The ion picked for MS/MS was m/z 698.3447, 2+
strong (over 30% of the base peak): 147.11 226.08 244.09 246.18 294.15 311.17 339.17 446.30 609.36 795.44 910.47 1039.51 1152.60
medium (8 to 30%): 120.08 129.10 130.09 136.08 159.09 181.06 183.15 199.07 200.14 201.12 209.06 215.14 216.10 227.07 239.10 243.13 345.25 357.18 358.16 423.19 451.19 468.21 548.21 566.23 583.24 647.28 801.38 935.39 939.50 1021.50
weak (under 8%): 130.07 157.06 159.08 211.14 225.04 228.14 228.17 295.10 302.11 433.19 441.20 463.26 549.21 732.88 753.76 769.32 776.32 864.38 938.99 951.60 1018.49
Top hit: ENLEDWYTVVK (firm)
Mods: none
Elemental formula: C64H94N14O21
Theoretical neutral mass: 1394.6718 Da
Precursor mass error: +2.2 ppm
Matched intensity: 74%
Cleavages seen: 9 of 10
From protein: Ras-related protein Rab-28 (RAB28, P51157)
Protein positions: 102-112
Residues whose order the peaks leave open: E1-N2
Explained peaks:
y1-H2O: 129.10
y1-NH3: 130.09
Y immonium: 136.08
y1: 147.11
W immonium: 159.09
int(NL-CO): 200.14
int(TV): 201.12
int(LE-CO): 215.14
a2: 216.10
b2-H2O: 226.08
b2-NH3: 227.07
int(NL): 228.14
y2-H2O: 228.17
int(LE): 243.13
b2: 244.09
y2: 246.18
int(DW): 302.11
b3-H2O: 339.17
y3: 345.25
b3: 357.18
int(LED): 358.16
y4: 446.30
int(YTVV): 463.26
b4-H2O: 468.21
int(DWYT): 566.23
b5-H2O: 583.24
y5: 609.36
b6-H2O: 769.32
y6: 795.44
y7: 910.47
y8-H2O: 1021.50
y8: 1039.51
y9: 1152.60

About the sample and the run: The sample comes from Homo sapiens. Fragmentation type: HCD.